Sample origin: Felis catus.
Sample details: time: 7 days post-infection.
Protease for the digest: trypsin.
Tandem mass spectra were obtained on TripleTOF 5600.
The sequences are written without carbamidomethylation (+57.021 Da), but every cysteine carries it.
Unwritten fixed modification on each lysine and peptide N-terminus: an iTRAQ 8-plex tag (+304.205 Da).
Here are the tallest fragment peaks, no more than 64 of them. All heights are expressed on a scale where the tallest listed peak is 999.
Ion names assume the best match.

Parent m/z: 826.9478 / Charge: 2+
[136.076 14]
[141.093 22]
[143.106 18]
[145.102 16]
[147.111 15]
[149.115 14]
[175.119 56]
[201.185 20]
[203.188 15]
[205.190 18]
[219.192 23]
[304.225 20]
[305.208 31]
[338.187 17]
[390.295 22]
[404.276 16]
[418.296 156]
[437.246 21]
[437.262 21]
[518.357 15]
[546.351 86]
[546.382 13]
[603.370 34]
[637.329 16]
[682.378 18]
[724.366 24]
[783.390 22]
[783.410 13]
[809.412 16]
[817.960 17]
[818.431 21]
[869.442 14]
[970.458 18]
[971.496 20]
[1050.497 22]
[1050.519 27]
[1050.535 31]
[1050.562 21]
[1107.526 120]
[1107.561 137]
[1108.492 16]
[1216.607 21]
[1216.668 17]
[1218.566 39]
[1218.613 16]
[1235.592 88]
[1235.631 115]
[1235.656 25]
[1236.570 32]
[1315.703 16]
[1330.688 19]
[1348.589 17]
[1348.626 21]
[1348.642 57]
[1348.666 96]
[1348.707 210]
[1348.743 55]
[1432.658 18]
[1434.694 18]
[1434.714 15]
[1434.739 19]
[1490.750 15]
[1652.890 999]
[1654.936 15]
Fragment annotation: immonium Y at 136.076, y1+ at 175.119, y2+ at 338.187, a1+ at 390.295, b1+ at 418.296, y3+ at 437.246, a2+ at 518.357, b2+ at 546.351, b3+ at 603.370, y5+ at 637.329, y6+ at 724.366, prec-H2O++ at 817.960, prec-NH3++ at 818.431, y9+ at 1050.519, y10+ at 1107.526, b9+ at 1216.668, y11-NH3+ at 1218.566, y11+ at 1235.592, b10+ at 1315.703, prec+ at 1652.890
ID: LQGPQTSAEVYR
Assignment confidence: 99%
Not ruled out: none
Modified residues: only the fixed ones | Theoretical neutral mass: 1651.8836 Da | Error: -1.6 ppm | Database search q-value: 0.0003 | Protein match: Glycerol-3-phosphate dehydrogenase [NAD(+)] (GPD1L, A0ABI7WYZ4) | Residues: 299-310